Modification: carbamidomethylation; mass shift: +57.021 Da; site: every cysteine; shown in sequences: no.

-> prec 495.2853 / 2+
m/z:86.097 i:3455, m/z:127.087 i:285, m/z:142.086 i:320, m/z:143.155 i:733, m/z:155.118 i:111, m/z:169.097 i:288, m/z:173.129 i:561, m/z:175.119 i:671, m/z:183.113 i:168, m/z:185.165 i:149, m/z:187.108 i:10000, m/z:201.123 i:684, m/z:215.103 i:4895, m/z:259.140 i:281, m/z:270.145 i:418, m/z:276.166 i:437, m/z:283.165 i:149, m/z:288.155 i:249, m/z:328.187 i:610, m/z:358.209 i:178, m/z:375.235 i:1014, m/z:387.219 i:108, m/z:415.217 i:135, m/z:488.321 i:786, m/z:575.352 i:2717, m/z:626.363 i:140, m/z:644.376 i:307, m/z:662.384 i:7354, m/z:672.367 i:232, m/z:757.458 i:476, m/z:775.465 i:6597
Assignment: DVLSSLVTR, 99%
PTMs: none; Formula: C42H76N12O15; Precursor mass error: +0.7 ppm; Backbone bonds with an ion: 7 of 8; From protein: Protein kinase domain-containing protein (SMACR_02970, A0A8S9A330); Protein positions: 526-534; Taxon: Sordaria macrospora; Order not shown by the fragments: D1-V2
Assignments: 86.097 immonium L/I | 173.129 int. LS-CO | 175.119 y1 | 183.113 int. LS-H2O | 187.108 a2 | 201.123 int. LS | 215.103 b2 | 259.140 y2-NH3 | 270.145 int. LSS-H2O | 276.166 y2 | 288.155 int. LSS | 328.187 b3 | 358.209 y3-NH3 | 375.235 y3 | 415.217 b4 | 488.321 y4 | 575.352 y5 | 644.376 y6-H2O | 662.384 y6 | 757.458 y7-H2O | 775.465 y7

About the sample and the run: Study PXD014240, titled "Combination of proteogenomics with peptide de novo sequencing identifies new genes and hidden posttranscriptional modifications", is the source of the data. Sample species: Sordaria macrospora. Recorded for this sample: strain: R19027 (wild type); genotype: wild type; genome: PRJNA391581; material: mycelium; time: 7 days; medium: BMM liquid medium; method: trypsin digestion, pH 8. enzyme=trypsin.